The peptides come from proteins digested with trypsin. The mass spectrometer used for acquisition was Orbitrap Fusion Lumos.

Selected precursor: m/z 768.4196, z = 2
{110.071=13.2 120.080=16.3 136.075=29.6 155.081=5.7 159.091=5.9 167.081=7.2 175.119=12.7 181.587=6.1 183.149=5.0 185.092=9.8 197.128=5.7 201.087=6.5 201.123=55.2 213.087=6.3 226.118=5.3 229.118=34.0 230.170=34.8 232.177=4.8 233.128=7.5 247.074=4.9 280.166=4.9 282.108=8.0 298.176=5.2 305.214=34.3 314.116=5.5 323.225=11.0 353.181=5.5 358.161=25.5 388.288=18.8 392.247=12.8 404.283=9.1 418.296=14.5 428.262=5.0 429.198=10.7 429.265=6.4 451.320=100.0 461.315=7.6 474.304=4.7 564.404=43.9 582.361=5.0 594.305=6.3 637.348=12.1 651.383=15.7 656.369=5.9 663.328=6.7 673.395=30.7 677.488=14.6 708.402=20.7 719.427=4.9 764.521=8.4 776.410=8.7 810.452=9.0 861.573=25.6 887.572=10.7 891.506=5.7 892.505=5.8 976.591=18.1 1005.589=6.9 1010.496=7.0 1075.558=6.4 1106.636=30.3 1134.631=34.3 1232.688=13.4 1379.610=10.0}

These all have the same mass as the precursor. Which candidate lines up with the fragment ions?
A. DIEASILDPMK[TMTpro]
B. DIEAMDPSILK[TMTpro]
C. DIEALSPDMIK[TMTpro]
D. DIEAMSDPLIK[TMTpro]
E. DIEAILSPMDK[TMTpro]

Final answer: B, DIEAMDPSILK[TMTpro]. Matching the b and y ions to the spectrum gives 5 for A, 9 for B, 5 for C, 7 for D and 4 for E.

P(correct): 99%
Marked peaks: [(201.123, "a2+"), (229.118, "b2+"), (280.166, "int(PSI-H2O)"), (298.176, "int(PSI)"), (305.214, "intact tag"), (358.161, "b3+"), (429.198, "b4+"), (451.320, "y1+"), (564.404, "y2+"), (677.488, "y3+"), (764.521, "y4+"), (861.573, "y5+"), (976.591, "y6+")]